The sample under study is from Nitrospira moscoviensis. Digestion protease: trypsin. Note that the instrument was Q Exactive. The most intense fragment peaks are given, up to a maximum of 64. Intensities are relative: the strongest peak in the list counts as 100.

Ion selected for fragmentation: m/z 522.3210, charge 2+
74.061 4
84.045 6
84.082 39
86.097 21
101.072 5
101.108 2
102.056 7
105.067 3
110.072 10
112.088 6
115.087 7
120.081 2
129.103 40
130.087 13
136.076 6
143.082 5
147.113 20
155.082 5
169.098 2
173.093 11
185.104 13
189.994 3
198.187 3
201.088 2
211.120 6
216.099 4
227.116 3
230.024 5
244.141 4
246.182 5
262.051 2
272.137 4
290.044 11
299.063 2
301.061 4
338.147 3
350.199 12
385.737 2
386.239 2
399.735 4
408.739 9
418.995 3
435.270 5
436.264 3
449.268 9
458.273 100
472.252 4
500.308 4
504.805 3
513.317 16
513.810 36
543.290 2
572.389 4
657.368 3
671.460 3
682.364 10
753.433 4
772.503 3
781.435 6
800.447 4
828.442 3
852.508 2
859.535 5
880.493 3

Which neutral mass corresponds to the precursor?
1042.627 Da [(m/z − 1.00728) × 2].

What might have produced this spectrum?
[Formyl]-RSTVARVVK
Confidence: fairly confident

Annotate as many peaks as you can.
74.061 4 imm T
84.045 6 unknown
84.082 39 imm K-NH3
86.097 21 unknown
101.072 5 unknown
101.108 2 imm K
102.056 7 unknown
105.067 3 unknown
110.072 10 unknown
112.088 6 imm R-NH3
115.087 7 unknown
120.081 2 unknown
129.103 40 y1-H2O
130.087 13 y1-NH3
136.076 6 unknown
143.082 5 unknown
147.113 20 y1
155.082 5 unknown
169.098 2 unknown
173.093 11 unknown
185.104 13 b1
189.994 3 unknown
198.187 3 unknown
201.088 2 unknown
211.120 6 unknown
216.099 4 unknown
227.116 3 unknown
230.024 5 unknown
244.141 4 a2
246.182 5 y2
262.051 2 unknown
272.137 4 b2
290.044 11 unknown
299.063 2 unknown
301.061 4 unknown
338.147 3 unknown
350.199 12 b6++
385.737 2 unknown
386.239 2 unknown
399.735 4 b7++
408.739 9 unknown
418.995 3 unknown
435.270 5 unknown
436.264 3 unknown
449.268 9 b8++
458.273 100 unknown
472.252 4 b4
500.308 4 unknown
504.805 3 unknown
513.317 16 p-H2O++
513.810 36 p-NH3++
543.290 2 b5
572.389 4 y5
657.368 3 unknown
671.460 3 y6
682.364 10 b6-NH3
753.433 4 unknown
772.503 3 y7
781.435 6 b7-NH3
800.447 4 unknown
828.442 3 unknown
852.508 2 unknown
859.535 5 y8
880.493 3 unknown

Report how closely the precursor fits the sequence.
The calculated m/z equals 522.3196; accordingly, the error equals +2.6 ppm.

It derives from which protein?
ATP synthase subunit alpha (atpA, A0A0K2G725), residues 202 to 210.

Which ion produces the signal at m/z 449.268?
The peak at m/z 449.268 is b8++: the first 8 residues (RSTVARVV), charge 2+.